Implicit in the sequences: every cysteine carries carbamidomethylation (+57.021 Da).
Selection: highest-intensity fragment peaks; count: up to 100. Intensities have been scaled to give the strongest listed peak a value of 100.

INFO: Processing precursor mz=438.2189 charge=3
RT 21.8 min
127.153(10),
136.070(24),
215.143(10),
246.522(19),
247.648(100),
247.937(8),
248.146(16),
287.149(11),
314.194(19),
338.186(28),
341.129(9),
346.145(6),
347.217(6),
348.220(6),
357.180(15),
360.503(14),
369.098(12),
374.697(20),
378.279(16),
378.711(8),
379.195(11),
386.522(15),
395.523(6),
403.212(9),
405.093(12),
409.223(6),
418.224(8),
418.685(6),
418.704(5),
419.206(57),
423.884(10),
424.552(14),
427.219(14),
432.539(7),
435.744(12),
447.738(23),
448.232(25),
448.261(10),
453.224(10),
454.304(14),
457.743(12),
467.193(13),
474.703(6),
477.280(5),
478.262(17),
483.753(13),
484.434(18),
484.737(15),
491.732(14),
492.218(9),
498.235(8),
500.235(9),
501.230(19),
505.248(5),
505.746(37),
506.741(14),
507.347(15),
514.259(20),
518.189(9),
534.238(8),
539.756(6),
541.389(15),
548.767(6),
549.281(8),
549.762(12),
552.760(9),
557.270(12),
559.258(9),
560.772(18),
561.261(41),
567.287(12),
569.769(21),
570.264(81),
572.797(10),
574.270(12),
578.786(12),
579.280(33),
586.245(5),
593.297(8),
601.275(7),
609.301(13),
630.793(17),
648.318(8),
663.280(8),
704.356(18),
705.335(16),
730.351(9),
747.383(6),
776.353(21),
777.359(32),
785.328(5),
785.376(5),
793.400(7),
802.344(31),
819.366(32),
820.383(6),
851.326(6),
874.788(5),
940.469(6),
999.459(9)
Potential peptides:
1. (+43.01)-LEDFRDYRR [high, 85%]
Elemental formula: C56H85N19O18 | Precursor error: +2.2 ppm | Cleavages seen: 5 of 8 | Residues whose order the peaks leave open: D3-R5, Y7-R8
Ion assignments:
247.648  y3²⁺
314.194  y2-NH3
374.697  y5-NH3²⁺
419.206  int DFR
432.539  precursor-NH3³⁺
447.738  y6-H2O²⁺
448.232  y6-NH3²⁺
505.248  y7-H2O²⁺
505.746  y7-NH3²⁺
514.259  y7²⁺
560.772  b8-H2O²⁺
561.261  b8-NH3²⁺
569.769  b8²⁺
570.264  y8-NH3²⁺
578.786  y8²⁺
609.301  y4
802.344  b6-NH3
819.366  b6

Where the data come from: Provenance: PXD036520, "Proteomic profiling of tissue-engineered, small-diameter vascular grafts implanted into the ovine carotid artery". The specimen is from Ovis aries. Peptides were generated by digestion with trypsin. Spectra from timsTOF Pro.